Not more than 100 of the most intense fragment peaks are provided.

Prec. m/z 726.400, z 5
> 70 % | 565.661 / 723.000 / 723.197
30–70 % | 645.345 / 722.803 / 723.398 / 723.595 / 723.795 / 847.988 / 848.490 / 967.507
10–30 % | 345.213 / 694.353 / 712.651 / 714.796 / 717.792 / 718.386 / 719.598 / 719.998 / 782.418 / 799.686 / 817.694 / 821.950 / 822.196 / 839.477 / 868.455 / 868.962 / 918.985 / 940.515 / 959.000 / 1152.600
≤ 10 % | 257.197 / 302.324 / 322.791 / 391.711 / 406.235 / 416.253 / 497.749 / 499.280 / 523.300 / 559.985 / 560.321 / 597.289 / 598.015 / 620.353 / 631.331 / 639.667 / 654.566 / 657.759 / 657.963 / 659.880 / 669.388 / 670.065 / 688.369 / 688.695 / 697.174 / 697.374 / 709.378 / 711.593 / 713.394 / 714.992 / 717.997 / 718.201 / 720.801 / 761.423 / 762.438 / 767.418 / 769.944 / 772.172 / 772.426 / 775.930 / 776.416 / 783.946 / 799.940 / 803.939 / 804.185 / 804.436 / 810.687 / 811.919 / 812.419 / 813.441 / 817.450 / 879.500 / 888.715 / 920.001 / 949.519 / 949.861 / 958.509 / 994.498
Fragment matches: 723.197 -> precursor-NH3⁵⁺ 13C, 565.661 -> b15³⁺, 723.000 -> precursor-NH3⁵⁺, 967.507 -> y18²⁺, 723.398 -> precursor-NH3⁵⁺ 13C2, 723.595 -> precursor-NH3⁵⁺ 13C3, 848.490 -> b15²⁺ 13C, 847.988 -> b15²⁺, 645.345 -> y6, 722.803 -> precursor-H2O⁵⁺, 782.418 -> y7, 345.213 -> y3, 959.000 -> y18-NH3²⁺, 718.386 -> b13-H2O²⁺, 918.985 -> y17²⁺, 868.962 -> y16²⁺ 13C, 839.477 -> b15-NH3²⁺, 868.455 -> y16²⁺, 949.861 -> b26³⁺ 13C, 994.498 -> y9, 783.946 -> b14²⁺, 812.419 -> y15²⁺ 13C, 811.919 -> y15²⁺, 669.388 -> b18³⁺, 598.015 -> b16³⁺, 406.235 -> b7²⁺, 949.519 -> b26³⁺, 958.509 -> y18-H2O²⁺, 391.711 -> y7²⁺, 416.253 -> y4, 597.289 -> y11²⁺, 497.749 -> y9²⁺
Interpretation: RPSSARRHHLGPTLKPTLATRTAQPDHTQAPTK
How sure: very likely, 90%
Molecular formula: C155H259N55O46
Theoretical neutral mass: 3626.9618 Da
Share of listed intensity explained: 68%
Cleavages seen: 12 of 32
Protein: Methyl-CpG-binding domain protein 1 (MBD1, Q9UIS9)
Taxon: Homo sapiens
Order not shown by the fragments: R1-R7, H8-L14, A19-T22, A23-Q24, P25-D26, T28-Q29, P31-K33

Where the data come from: In terms of species, the sample is from Homo sapiens. Sample details: strain: U2OS; treatment: hydroxyurea; time: 24 h; extract: His10-SUMO-2 conjugate purification (denaturing). Cleavage enzyme: trypsin. Fragmentation: HCD.